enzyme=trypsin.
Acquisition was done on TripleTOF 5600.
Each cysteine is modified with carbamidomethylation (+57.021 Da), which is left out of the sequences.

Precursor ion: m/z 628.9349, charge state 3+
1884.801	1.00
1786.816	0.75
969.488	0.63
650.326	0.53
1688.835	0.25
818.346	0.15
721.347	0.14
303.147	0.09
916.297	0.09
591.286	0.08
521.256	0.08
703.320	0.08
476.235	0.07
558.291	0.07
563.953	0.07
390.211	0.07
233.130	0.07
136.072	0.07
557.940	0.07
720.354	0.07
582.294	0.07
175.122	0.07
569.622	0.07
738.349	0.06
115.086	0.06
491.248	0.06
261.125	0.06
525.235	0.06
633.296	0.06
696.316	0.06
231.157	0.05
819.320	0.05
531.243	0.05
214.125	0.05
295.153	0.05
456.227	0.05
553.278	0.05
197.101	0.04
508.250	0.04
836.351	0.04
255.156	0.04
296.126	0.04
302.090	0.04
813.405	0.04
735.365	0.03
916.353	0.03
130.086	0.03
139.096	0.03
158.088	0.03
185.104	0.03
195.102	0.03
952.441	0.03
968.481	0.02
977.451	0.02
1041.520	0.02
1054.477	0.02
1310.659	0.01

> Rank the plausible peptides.
GRS[Phospho]RS[Phospho]PDYRPYAGSR
Confidence: 0.95
Other possibilities: none in contention

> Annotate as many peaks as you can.
prec at 1884.801 | y8 at 969.488 | y6 at 650.326 | b7-H3PO4 at 818.346 | b7 at 916.297 | y10(2+) at 591.286 | y8-H2O(2+) at 476.235 | y4 at 390.211 | y10-H2O(2+) at 582.294 | y1 at 175.122 | y6-NH3 at 633.296 | y5 at 553.278 | b2-NH3 at 197.101 | y13(2+) at 836.351

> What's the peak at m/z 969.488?
The ion observed at m/z 969.488 is y8. It represents the last 8 residues (YRPYAGSR), charge 1+.

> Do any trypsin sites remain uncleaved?
2: after R2 and R4.

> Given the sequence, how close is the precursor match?
Referenced to the computed m/z of 628.9349, the error is 0.0 ppm.